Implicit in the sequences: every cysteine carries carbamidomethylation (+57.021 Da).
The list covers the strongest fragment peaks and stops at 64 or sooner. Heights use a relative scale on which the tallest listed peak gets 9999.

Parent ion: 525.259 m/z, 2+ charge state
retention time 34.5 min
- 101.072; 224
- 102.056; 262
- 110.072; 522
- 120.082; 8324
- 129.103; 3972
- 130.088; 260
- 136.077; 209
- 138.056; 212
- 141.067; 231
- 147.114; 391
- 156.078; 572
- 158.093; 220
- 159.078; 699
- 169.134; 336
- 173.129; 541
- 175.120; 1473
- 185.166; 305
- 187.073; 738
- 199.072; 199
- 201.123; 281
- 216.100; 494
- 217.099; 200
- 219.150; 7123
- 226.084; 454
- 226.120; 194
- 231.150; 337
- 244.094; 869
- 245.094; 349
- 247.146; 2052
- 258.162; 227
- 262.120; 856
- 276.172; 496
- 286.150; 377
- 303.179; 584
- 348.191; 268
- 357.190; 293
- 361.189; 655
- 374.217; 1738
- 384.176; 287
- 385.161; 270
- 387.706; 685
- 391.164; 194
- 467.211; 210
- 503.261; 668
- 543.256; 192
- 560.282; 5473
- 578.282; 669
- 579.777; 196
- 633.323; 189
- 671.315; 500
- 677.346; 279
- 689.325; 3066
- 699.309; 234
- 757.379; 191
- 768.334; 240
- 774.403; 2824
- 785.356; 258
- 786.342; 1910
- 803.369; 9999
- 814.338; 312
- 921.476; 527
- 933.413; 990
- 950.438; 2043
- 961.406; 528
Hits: {"VFNEGEAQR": "99%"}
PTMs: none
Molecular formula: C44H68N14O16
Monoisotopic mass: 1048.4938 Da
Matched intensity: 75%
Protein match: Ribosome-binding protein 1 (RRBP1, Q9P2E9)
Organism: Homo sapiens
Measured neutral mass: 1048.503 Da
What each peak is:
Imm-Q: 101.072
Imm-E: 102.056
Imm-F: 120.082
y1-NH3+: 158.093
int(EG-CO): 159.078
y1+: 175.120
int(EG): 187.073
int(NE-CO): 216.100
a2+: 219.150
int(NE-H2O): 226.084
int(NE): 244.094
b2+: 247.146
int(FN): 262.120
y2-NH3+: 286.150
y2+: 303.179
y3-NH3+: 357.190
b3+: 361.189
y3+: 374.217
int(FNE): 391.164
y8-NH3++: 467.211
y4+: 503.261
y5-NH3+: 543.256
y5+: 560.282
y6-H2O+: 671.315
y6+: 689.325
y7-H2O+: 785.356
y7-NH3+: 786.342
y7+: 803.369
y8-NH3+: 933.413
y8+: 950.438

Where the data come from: The sample is from Homo sapiens. Recorded for this sample: method: Q Exactive, LC-MS/MS. Fragmentation by HCD.